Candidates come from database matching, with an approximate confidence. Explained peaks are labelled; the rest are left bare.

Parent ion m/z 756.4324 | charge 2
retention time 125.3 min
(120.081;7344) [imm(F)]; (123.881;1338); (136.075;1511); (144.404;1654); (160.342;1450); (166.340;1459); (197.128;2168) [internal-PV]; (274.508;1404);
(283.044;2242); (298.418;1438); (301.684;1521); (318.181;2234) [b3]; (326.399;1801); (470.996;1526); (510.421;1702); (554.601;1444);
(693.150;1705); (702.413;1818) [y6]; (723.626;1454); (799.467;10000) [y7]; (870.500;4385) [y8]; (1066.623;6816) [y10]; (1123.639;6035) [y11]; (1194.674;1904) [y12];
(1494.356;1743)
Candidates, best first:
1) IGFAGPVAPSLDVLR	0.90
Formula: C70H114N18O19; Monoisotopic mass: 1510.8508 Da; Bond coverage: 6 of 14; Precursor neutral mass: 1510.850 Da; Residues whose order the peaks leave open: I1-F3, P6-V7, S10-R15

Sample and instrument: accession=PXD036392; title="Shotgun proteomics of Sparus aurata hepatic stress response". The biological material was derived from Sparus aurata. Recorded for this sample: material: liver; trial: net handling; time: 45 days. The proteins were cleaved with trypsin. Acquired on Q Exactive.